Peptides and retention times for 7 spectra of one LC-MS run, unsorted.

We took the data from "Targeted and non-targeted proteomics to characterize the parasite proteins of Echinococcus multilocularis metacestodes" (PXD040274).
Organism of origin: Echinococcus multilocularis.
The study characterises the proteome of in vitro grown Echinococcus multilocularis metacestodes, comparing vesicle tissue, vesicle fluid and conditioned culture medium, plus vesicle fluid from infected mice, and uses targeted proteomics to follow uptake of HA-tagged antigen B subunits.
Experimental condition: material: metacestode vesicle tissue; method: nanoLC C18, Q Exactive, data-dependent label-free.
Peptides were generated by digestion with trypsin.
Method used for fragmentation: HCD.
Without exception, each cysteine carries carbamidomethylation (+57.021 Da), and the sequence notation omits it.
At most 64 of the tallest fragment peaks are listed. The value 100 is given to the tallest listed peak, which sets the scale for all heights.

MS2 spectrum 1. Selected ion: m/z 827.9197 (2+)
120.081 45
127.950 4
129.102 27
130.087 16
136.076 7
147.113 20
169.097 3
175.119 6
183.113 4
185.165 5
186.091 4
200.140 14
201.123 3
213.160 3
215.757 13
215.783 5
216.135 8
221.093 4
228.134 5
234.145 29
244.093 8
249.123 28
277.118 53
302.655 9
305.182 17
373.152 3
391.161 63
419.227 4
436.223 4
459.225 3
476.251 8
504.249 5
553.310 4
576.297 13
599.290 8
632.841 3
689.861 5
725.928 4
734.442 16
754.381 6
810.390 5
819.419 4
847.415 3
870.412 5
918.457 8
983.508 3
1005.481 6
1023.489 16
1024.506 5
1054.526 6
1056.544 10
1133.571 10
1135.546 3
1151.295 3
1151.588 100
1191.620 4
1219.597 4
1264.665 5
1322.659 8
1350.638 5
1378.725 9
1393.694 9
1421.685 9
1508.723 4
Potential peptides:
1. FENLPALRDYMASK, confident
Explained peaks:
120.081 45 imm F
127.950 4 n/a
129.102 27 y1-18
130.087 16 y1-17
136.076 7 imm Y
147.113 20 y1
169.097 3 int PA
175.119 6 n/a
183.113 4 n/a
185.165 5 n/a
186.091 4 n/a
200.140 14 int NL-28
201.123 3 n/a
213.160 3 n/a
215.757 13 n/a
215.783 5 n/a
216.135 8 y2-18
221.093 4 n/a
228.134 5 int NL
234.145 29 y2
244.093 8 int EN
249.123 28 a2
277.118 53 b2
302.655 9 n/a
305.182 17 y3
373.152 3 b3-18
391.161 63 b3
419.227 4 n/a
436.223 4 y4
459.225 3 n/a
476.251 8 a4
504.249 5 b4
553.310 4 int PALRD
576.297 13 y10^2
599.290 8 y5
632.841 3 y11^2
689.861 5 y12^2
725.928 4 n/a
734.442 16 n/a
754.381 6 y13^2
810.390 5 n/a
819.419 4 n/a
847.415 3 n/a
870.412 5 y7
918.457 8 n/a
983.508 3 y8
1005.481 6 n/a
1023.489 16 n/a
1024.506 5 n/a
1054.526 6 y9
1056.544 10 b9
1133.571 10 y10-18
1135.546 3 n/a
1151.295 3 n/a
1151.588 100 y10
1191.620 4 a10
1219.597 4 b10
1264.665 5 y11
1322.659 8 a11
1350.638 5 b11
1378.725 9 y12
1393.694 9 a12
1421.685 9 b12
1508.723 4 b13
RT (min): 33.8

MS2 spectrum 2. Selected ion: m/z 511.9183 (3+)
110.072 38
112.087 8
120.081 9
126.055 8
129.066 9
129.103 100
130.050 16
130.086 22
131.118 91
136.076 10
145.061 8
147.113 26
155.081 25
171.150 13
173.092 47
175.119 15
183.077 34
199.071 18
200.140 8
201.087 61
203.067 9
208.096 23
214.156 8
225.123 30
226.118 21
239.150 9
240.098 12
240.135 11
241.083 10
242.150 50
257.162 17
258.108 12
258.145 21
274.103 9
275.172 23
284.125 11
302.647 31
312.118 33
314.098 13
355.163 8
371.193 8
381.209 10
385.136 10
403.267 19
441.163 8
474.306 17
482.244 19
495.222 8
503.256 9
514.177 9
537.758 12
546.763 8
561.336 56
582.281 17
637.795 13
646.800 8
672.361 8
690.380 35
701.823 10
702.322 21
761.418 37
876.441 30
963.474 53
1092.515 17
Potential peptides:
1. LQEAESDAESAKQK, confident
Explained peaks:
110.072 38 n/a
112.087 8 n/a
120.081 9 n/a
126.055 8 n/a
129.066 9 n/a
129.103 100 y1-18
130.050 16 n/a
130.086 22 y1-17
131.118 91 n/a
136.076 10 n/a
145.061 8 n/a
147.113 26 y1
155.081 25 n/a
171.150 13 n/a
173.092 47 int EA-28
175.119 15 n/a
183.077 34 int EA-18
199.071 18 n/a
200.140 8 int AK
201.087 61 int EA
203.067 9 int SD
208.096 23 n/a
214.156 8 a2
225.123 30 b2-17
226.118 21 n/a
239.150 9 n/a
240.098 12 int QE-18
240.135 11 n/a
241.083 10 n/a
242.150 50 b2
257.162 17 y2-18
258.108 12 int QE
258.145 21 y2-17
274.103 9 int SDA
275.172 23 y2
284.125 11 n/a
302.647 31 n/a
312.118 33 n/a
314.098 13 n/a
355.163 8 n/a
371.193 8 b3
381.209 10 y7^2
385.136 10 n/a
403.267 19 y3
441.163 8 n/a
474.306 17 y4
482.244 19 y9^2
495.222 8 n/a
503.256 9 n/a
514.177 9 n/a
537.758 12 y10-18^2
546.763 8 y10^2
561.336 56 y5
582.281 17 y11^2
637.795 13 y12-18^2
646.800 8 y12^2
672.361 8 y6-18
690.380 35 y6
701.823 10 y13-18^2
702.322 21 y13-17^2
761.418 37 y7
876.441 30 y8
963.474 53 y9
1092.515 17 y10
RT (min): 14.1

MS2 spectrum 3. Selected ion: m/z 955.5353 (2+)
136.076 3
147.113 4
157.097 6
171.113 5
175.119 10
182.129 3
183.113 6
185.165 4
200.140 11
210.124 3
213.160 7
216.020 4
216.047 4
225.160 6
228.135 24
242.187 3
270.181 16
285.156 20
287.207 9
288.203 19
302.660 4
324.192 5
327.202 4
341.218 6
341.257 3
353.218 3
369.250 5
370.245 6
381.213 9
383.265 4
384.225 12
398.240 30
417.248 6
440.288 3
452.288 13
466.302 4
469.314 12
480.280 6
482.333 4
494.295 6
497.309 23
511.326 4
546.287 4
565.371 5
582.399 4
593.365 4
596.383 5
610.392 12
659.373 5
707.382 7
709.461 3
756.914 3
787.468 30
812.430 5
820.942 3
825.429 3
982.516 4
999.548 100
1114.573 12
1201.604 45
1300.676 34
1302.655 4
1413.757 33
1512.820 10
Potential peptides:
1. LGVQVLVSDPDKLEEIR, confident
Explained peaks:
136.076 3 n/a
147.113 4 n/a
157.097 6 int GV
171.113 5 b2
175.119 10 y1
182.129 3 n/a
183.113 6 n/a
185.165 4 int VL-28
200.140 11 int VQ-28
210.124 3 n/a
213.160 7 int VL
216.020 4 n/a
216.047 4 n/a
225.160 6 n/a
228.135 24 int VQ
242.187 3 a3
270.181 16 b3
285.156 20 int GVQ
287.207 9 n/a
288.203 19 y2
302.660 4 n/a
324.192 5 n/a
327.202 4 int VQV
341.218 6 int QVL
341.257 3 n/a
353.218 3 n/a
369.250 5 n/a
370.245 6 a4
381.213 9 b4-17
383.265 4 n/a
384.225 12 int GVQV
398.240 30 b4
417.248 6 y3
440.288 3 int VQVL
452.288 13 n/a
466.302 4 n/a
469.314 12 a5
480.280 6 b5-17
482.333 4 n/a
494.295 6 n/a
497.309 23 b5
511.326 4 n/a
546.287 4 y4
565.371 5 n/a
582.399 4 a6
593.365 4 b6-17
596.383 5 n/a
610.392 12 b6
659.373 5 y5
707.382 7 y12^2
709.461 3 b7
756.914 3 y13^2
787.468 30 y6
812.430 5 y14-17^2
820.942 3 y14^2
825.429 3 n/a
982.516 4 y8-17
999.548 100 y8
1114.573 12 y9
1201.604 45 y10
1300.676 34 y11
1302.655 4 n/a
1413.757 33 y12
1512.820 10 y13
RT (min): 36.1

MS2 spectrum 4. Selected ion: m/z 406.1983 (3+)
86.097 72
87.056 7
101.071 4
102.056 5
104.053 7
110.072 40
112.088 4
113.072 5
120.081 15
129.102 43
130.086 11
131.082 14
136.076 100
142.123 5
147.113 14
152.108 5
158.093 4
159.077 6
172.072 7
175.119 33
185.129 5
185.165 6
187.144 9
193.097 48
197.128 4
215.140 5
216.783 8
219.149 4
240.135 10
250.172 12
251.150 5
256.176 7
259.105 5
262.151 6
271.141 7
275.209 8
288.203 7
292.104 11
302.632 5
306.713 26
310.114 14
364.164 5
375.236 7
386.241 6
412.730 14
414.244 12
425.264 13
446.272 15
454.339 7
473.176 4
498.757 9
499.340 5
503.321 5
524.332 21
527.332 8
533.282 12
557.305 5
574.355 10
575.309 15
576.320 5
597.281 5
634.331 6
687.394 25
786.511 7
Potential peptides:
1. GYGDHYVHLR, probable
Explained peaks:
86.097 72 imm L/I
87.056 7 n/a
101.071 4 n/a
102.056 5 n/a
104.053 7 n/a
110.072 40 imm H
112.088 4 imm R-17
113.072 5 n/a
120.081 15 n/a
129.102 43 n/a
130.086 11 n/a
131.082 14 n/a
136.076 100 imm Y
142.123 5 n/a
147.113 14 n/a
152.108 5 n/a
158.093 4 y1-17
159.077 6 n/a
172.072 7 n/a
175.119 33 y1
185.129 5 n/a
185.165 6 n/a
187.144 9 n/a
193.097 48 a2
197.128 4 n/a
215.140 5 n/a
216.783 8 n/a
219.149 4 n/a
240.135 10 n/a
250.172 12 n/a
251.150 5 int HL
256.176 7 n/a
259.105 5 n/a
262.151 6 n/a
271.141 7 n/a
275.209 8 n/a
288.203 7 y2
292.104 11 n/a
302.632 5 n/a
306.713 26 n/a
310.114 14 int GDH
364.164 5 n/a
375.236 7 n/a
386.241 6 n/a
412.730 14 y6^2
414.244 12 n/a
425.264 13 y3
446.272 15 n/a
454.339 7 n/a
473.176 4 int YGDH
498.757 9 y8^2
499.340 5 n/a
503.321 5 n/a
524.332 21 y4
527.332 8 n/a
533.282 12 n/a
557.305 5 n/a
574.355 10 n/a
575.309 15 n/a
576.320 5 n/a
597.281 5 n/a
634.331 6 n/a
687.394 25 y5
786.511 7 n/a
RT (min): 19.7

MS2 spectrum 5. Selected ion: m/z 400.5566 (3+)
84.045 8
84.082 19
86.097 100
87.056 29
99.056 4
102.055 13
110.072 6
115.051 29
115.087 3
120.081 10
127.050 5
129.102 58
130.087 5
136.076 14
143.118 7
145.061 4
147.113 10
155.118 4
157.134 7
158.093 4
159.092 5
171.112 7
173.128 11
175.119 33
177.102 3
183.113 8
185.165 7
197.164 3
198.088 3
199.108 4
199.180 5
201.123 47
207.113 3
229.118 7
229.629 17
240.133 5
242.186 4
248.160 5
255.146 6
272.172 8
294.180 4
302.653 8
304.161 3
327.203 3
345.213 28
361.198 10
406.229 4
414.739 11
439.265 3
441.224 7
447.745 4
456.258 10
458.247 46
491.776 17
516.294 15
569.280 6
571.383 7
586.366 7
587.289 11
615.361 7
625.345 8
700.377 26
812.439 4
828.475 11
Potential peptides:
1. GGGSIKLEPWR, confident
Explained peaks:
84.045 8 imm E-18
84.082 19 imm K-17
86.097 100 imm L/I
87.056 29 a2
99.056 4 n/a
102.055 13 imm E
110.072 6 n/a
115.051 29 b2
115.087 3 n/a
120.081 10 n/a
127.050 5 int GS-18
129.102 58 n/a
130.087 5 n/a
136.076 14 n/a
143.118 7 n/a
145.061 4 int GS
147.113 10 n/a
155.118 4 n/a
157.134 7 n/a
158.093 4 y1-17
159.092 5 imm W
171.112 7 n/a
173.128 11 int SI-28
175.119 33 y1
177.102 3 n/a
183.113 8 int SI-18
185.165 7 n/a
197.164 3 n/a
198.088 3 n/a
199.108 4 n/a
199.180 5 n/a
201.123 47 int SI
207.113 3 n/a
229.118 7 n/a
229.629 17 y3^2
240.133 5 n/a
242.186 4 int IK
248.160 5 n/a
255.146 6 n/a
272.172 8 n/a
294.180 4 n/a
302.653 8 n/a
304.161 3 n/a
327.203 3 n/a
345.213 28 n/a
361.198 10 y2
406.229 4 y6-17^2
414.739 11 y6^2
439.265 3 n/a
441.224 7 y3-17
447.745 4 n/a
456.258 10 n/a
458.247 46 y3
491.776 17 n/a
516.294 15 n/a
569.280 6 y4-18
571.383 7 n/a
586.366 7 n/a
587.289 11 y4
615.361 7 n/a
625.345 8 n/a
700.377 26 y5
812.439 4 n/a
828.475 11 y6
RT (min): 26.5

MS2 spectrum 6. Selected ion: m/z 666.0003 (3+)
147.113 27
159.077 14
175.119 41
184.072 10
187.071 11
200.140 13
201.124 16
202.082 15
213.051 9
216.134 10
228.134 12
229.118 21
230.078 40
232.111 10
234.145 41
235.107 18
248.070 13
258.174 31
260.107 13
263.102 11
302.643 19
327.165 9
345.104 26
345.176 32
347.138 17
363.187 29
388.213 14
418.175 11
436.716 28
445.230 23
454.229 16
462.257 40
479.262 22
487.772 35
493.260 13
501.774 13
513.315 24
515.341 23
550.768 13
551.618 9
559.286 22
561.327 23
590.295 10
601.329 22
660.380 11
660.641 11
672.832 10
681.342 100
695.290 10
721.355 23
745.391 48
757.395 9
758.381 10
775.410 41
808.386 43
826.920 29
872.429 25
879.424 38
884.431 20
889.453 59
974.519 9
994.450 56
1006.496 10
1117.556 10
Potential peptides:
1. KRIDFDNLDASCVVESK, confident
Explained peaks:
147.113 27 y1
159.077 14 int AS
175.119 41 n/a
184.072 10 n/a
187.071 11 int DA
200.140 13 int NL-28
201.124 16 int ID-28
202.082 15 int DN-28
213.051 9 n/a
216.134 10 y2-18
228.134 12 int NL
229.118 21 int ID
230.078 40 int DN
232.111 10 int CV-28
234.145 41 y2
235.107 18 int DF-28
248.070 13 int SC
258.174 31 n/a
260.107 13 int CV
263.102 11 int DF
302.643 19 n/a
327.165 9 n/a
345.104 26 n/a
345.176 32 y3-18
347.138 17 int SCV
363.187 29 y3
388.213 14 b6^2
418.175 11 int ASCV
436.716 28 b7-17^2
445.230 23 b7^2
454.229 16 n/a
462.257 40 y4
479.262 22 n/a
487.772 35 n/a
493.260 13 b8-17^2
501.774 13 b8^2
513.315 24 b4
515.341 23 n/a
550.768 13 b9-17^2
551.618 9 n/a
559.286 22 b9^2
561.327 23 y5
590.295 10 n/a
601.329 22 n/a
660.380 11 b5
660.641 11 n/a
672.832 10 n/a
681.342 100 n/a
695.290 10 n/a
721.355 23 y6
745.391 48 n/a
757.395 9 b6-18
758.381 10 b6-17
775.410 41 b6
808.386 43 y7
826.920 29 n/a
872.429 25 b7-17
879.424 38 y8
884.431 20 n/a
889.453 59 b7
974.519 9 n/a
994.450 56 y9
1006.496 10 n/a
1117.556 10 b9
RT (min): 28.1

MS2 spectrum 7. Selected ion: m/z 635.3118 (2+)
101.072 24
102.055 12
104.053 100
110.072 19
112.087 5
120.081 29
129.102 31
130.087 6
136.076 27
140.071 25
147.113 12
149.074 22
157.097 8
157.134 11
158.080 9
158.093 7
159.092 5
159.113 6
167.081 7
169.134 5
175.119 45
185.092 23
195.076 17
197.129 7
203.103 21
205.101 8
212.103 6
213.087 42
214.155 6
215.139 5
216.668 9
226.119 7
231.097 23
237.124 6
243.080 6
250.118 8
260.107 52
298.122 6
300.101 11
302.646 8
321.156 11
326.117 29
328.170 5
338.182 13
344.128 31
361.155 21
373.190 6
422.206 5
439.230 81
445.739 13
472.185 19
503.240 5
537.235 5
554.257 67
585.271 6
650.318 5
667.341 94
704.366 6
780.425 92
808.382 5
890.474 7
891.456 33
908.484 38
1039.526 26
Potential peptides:
1. ETMQLLDTYR, confident
Explained peaks:
101.072 24 imm Q
102.055 12 a1
104.053 100 imm M
110.072 19 n/a
112.087 5 imm R-17
120.081 29 n/a
129.102 31 n/a
130.087 6 n/a
136.076 27 imm Y
140.071 25 n/a
147.113 12 n/a
149.074 22 n/a
157.097 8 n/a
157.134 11 n/a
158.080 9 n/a
158.093 7 y1-17
159.092 5 n/a
159.113 6 n/a
167.081 7 n/a
169.134 5 n/a
175.119 45 y1
185.092 23 n/a
195.076 17 n/a
197.129 7 n/a
203.103 21 a2
205.101 8 n/a
212.103 6 n/a
213.087 42 b2-18
214.155 6 n/a
215.139 5 n/a
216.668 9 n/a
226.119 7 n/a
231.097 23 b2
237.124 6 n/a
243.080 6 n/a
250.118 8 n/a
260.107 52 int MQ
298.122 6 n/a
300.101 11 n/a
302.646 8 n/a
321.156 11 y2-17
326.117 29 n/a
328.170 5 n/a
338.182 13 y2
344.128 31 b3-18
361.155 21 int TMQ
373.190 6 int MQL
422.206 5 y3-17
439.230 81 y3
445.739 13 y7-18^2
472.185 19 b4-18
503.240 5 n/a
537.235 5 y4-17
554.257 67 y4
585.271 6 b5-18
650.318 5 y5-17
667.341 94 y5
704.366 6 n/a
780.425 92 y6
808.382 5 n/a
890.474 7 y7-18
891.456 33 y7-17
908.484 38 y7
1039.526 26 y8
RT (min): 30.4